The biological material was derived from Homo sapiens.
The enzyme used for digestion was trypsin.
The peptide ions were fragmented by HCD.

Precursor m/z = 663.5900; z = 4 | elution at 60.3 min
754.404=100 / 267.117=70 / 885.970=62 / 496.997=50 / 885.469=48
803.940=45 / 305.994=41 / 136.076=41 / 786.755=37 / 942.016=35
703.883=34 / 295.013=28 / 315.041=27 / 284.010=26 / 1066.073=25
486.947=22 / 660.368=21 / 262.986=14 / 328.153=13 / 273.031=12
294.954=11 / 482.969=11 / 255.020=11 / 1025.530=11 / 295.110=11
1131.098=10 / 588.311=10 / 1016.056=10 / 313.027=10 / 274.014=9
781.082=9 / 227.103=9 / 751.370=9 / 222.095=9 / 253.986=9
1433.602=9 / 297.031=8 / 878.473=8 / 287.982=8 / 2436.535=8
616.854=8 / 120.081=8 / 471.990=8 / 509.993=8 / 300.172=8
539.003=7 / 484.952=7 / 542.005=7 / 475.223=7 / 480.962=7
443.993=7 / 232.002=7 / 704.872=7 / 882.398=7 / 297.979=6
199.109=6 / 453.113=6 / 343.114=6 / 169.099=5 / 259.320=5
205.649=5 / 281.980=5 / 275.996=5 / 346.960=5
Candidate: MYPETFLYVTSSAGIRQAFREGK, 0.90
PTMs: none
Monoisotopic mass: 2650.3214 Da
Backbone bonds with an ion: 9 of 22
Protein: Dipeptidase 1 (DPEP1, P16444)
Organism: Homo sapiens
Measured neutral mass: 2650.331 Da
Assignments:
616.854 y11++
660.368 y12++
703.883 y13++
754.404 y14++
803.940 y15++
885.469 y16++
942.016 y17++
1066.073 y19++
295.110 b2+
882.398 b7+
267.117 a2+
199.109 int(PE-CO)
227.103 int(PE)
328.153 int(PET)
475.223 int(PETF)
751.370 int(PETFLY)
120.081 F immonium
136.076 Y immonium
885.970 y16++ iso1